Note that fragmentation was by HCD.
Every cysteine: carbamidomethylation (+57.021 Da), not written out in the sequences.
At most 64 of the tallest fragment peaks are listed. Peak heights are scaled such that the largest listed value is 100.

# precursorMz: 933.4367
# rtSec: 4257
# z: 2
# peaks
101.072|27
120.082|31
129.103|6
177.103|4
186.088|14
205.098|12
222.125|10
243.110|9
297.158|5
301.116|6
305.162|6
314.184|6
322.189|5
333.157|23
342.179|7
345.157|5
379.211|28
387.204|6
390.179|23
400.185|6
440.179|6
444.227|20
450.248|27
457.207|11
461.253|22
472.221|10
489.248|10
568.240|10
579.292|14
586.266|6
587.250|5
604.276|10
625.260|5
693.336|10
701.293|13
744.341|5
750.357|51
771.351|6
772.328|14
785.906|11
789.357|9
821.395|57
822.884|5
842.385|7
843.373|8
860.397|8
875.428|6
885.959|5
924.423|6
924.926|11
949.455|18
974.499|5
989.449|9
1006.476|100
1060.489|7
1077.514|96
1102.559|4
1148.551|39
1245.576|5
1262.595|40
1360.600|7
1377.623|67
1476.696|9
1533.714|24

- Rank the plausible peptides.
  FGQGVDNAAGQAGNEAGRF, probability 99%

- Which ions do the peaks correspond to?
  imm Q (101.072); imm F (120.082); a(2) (177.103); GQ internal (186.088); b(2) (205.098); GQG internal (243.110); DNA internal (301.116); a(3) (305.162); y(2) (322.189); b(3) (333.157); GQGV internal (342.179); y(3) (379.211); b(4) (390.179); QGVD internal (400.185); y(4) (450.248); a(5) (461.253); b(5)-NH3 (472.221); b(5) (489.248); y(5) (579.292); b(6)-H2O (586.266); b(6)-NH3 (587.250); b(6) (604.276); y(6) (693.336); b(7)-NH3 (701.293); y(7) (750.357); b(8)-H2O (771.351); b(8)-NH3 (772.328); b(8) (789.357); y(8) (821.395); y(17)-NH3++ (822.884); b(9)-H2O (842.385); b(9)-NH3 (843.373); b(9) (860.397); precursor-H2O++ (924.423); precursor-NH3++ (924.926); y(9) (949.455); y(10)-NH3 (989.449); y(10) (1006.476); y(11)-NH3 (1060.489); y(11) (1077.514); y(12) (1148.551); y(13)-NH3 (1245.576); y(13) (1262.595); y(14)-NH3 (1360.600); y(14) (1377.623); y(15) (1476.696); y(16) (1533.714)

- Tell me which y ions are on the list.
  y2, y3, y4, y5, y6, y7, y8, y9, y10, y11, y12, y13, y14, y15 and y16.

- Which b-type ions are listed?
  b2, b3, b4, b5, b6, b8 and b9.